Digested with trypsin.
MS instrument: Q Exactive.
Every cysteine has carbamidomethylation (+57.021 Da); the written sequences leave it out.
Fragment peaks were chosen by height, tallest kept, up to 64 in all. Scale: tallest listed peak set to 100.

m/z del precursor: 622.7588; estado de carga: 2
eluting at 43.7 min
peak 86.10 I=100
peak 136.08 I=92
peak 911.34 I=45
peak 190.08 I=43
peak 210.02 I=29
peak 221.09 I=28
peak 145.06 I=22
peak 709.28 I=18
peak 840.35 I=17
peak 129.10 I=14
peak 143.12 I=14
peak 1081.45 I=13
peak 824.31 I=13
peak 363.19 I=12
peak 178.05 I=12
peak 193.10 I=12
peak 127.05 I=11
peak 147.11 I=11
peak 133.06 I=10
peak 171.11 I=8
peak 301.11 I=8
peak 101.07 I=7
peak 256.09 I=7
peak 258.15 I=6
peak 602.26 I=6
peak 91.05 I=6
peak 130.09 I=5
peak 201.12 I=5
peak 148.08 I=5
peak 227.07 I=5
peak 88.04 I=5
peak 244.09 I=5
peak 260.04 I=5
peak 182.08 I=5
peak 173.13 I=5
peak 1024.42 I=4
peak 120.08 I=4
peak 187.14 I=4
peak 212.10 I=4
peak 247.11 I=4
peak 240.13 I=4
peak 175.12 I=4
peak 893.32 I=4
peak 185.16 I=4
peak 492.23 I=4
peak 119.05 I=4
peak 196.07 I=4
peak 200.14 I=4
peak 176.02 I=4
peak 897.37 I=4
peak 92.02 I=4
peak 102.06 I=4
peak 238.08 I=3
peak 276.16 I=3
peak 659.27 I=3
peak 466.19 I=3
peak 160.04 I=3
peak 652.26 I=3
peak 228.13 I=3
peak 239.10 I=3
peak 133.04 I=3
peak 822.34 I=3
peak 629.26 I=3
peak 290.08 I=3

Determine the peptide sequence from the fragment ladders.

Precursor record: m/z 622.7588 | charge 2+ | neutral mass 1243.503 Da.

Beginning at water plus a proton (19.018), read the y ions from the C-terminus:
y1 147.11: +128.09 = K
y2 276.16: +129.05 = E
y3 363.19: +87.03 = S
y4 492.23: +129.04 = E
y5 652.26: +160.03 = C(+57.02)
y6 709.28: +57.02 = G
y7 824.31: +115.03 = D
y8 911.34: +87.03 = S
y9 1024.42: +113.08 = L/I
y10 1081.45: +57.03 = G
Interval from the last y ion to the full peptide (MH+): 163.06 = Y

The spectrum is assigned to YGISDGCESEK, calculated mass 1243.503 Da. The masses do not tell L from I, so that choice is not read from the ladders.

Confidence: 0.99
Marked peaks: y1 +K (147.11); y2 +E (276.16); y3 +S (363.19); y4 +E (492.23); y5 +C (652.26); y6 +G (709.28); y7 +D (824.31); y8 +S (911.34); y9 +I (1024.42); y10 +G (1081.45); b2 +YG (221.09); y1-18 (129.10); y1-17 (130.09); y2-18 (258.15); y8-18 (893.32); a2 (193.10); int. GI-28 (143.12); int. GI (171.11); int. IS-28 (173.13); int. IS (201.12); int. CE (290.08); imm L/I (86.10); imm D (88.04); imm E (102.06); imm C(cam) (133.04); imm Y (136.08)